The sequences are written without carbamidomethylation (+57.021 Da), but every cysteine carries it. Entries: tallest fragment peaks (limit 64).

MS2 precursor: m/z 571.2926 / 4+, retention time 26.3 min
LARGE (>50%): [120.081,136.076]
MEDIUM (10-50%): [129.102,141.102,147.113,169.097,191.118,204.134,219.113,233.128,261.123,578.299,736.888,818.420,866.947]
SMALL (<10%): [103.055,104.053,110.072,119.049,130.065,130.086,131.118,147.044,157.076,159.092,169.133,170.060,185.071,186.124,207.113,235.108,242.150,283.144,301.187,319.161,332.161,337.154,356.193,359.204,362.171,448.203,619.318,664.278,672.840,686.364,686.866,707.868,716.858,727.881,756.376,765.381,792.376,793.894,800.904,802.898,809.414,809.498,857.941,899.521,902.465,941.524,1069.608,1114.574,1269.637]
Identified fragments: 120.081 = imm F, 129.102 = y1-H2O, 130.086 = y1-NH3, 136.076 = imm Y, 141.102 = int PA-CO, 147.113 = y1, 169.097 = int PA, 186.124 = y2-H2O, 191.118 = a2, 204.134 = y2, 207.113 = int AY-CO, 219.113 = b2, 233.128 = int YP-CO, 235.108 = int AY, 261.123 = int YP, 319.161 = y3, 332.161 = int AYP, 359.204 = int TTR, 362.171 = int PYT, 448.203 = y4, 578.299 = y15+++, 619.318 = int PYTTR, 664.278 = y6, 672.840 = b12-H2O++, 686.364 = y12++, 686.866 = y12++ M+1, 727.881 = y13-H2O++, 736.888 = y13++, 792.376 = y7, 809.414 = y14-H2O++, 818.420 = y14++, 857.941 = y15-H2O++, 866.947 = y15++, 902.465 = y16++, 1114.574 = y10
Putative peptide: FAYPAPYTTRPPKKSEEDGK
How sure: 99%
Could also be: n/a
Modified residues: none
Chemical formula: C104H156N26O32
Monoisotopic mass: 2281.1379 Da
Precursor mass error: +1.5 ppm
Explained intensity: 86%
Bond coverage: 13 of 19
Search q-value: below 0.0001
From protein: 55 kDa erythrocyte membrane protein (Mpp1, P70290)
Observed mass: 2281.141 Da
Order taken from the database: F1-A2, Y3-P4, T9-R10, P11-K13, S15-E16

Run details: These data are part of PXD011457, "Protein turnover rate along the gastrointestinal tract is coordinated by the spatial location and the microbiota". The sample was sourced from Mus musculus. The sample: fraction: SAX fraction pH 3. The sample was digested using trypsin. The data were collected using HCD fragmentation.